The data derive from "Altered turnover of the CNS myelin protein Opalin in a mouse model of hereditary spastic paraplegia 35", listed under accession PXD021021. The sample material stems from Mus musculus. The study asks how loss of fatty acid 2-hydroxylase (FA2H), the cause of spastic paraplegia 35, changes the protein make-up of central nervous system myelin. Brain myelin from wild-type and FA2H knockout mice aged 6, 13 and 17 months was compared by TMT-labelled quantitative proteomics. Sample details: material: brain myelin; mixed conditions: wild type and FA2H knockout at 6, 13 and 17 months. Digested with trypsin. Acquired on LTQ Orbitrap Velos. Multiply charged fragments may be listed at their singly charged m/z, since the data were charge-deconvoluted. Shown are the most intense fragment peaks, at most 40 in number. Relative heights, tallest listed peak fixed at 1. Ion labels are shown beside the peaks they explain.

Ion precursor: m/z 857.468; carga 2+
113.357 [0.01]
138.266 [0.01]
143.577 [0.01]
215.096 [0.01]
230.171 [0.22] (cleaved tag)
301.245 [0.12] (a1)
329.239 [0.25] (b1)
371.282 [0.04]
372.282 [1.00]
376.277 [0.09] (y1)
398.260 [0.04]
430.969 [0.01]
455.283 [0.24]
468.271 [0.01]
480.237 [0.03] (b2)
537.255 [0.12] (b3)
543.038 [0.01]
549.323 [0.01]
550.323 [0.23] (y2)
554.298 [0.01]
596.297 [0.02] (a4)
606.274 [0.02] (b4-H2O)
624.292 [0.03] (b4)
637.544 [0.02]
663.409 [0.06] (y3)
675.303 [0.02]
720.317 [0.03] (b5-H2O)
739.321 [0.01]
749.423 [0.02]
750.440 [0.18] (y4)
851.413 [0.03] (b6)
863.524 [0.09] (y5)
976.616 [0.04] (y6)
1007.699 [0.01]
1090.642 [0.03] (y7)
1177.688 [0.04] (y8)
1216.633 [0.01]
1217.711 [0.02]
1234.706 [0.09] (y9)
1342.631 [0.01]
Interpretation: [+229.1629]-VC[+47.9847]GSNLLSIC[+71.0371]K[+229.1629] (0.90)
Mods: a TMT 6/10/11-plex tag on the N-terminus, trioxidation on C2, propionamide on C10 and a TMT 6/10/11-plex tag on K11; Formula: C66[13C]8H130N16[15N]2O23S2; Share of listed intensity explained: 52%; Taxon: Mus musculus; Neutral mass: 1712.921 Da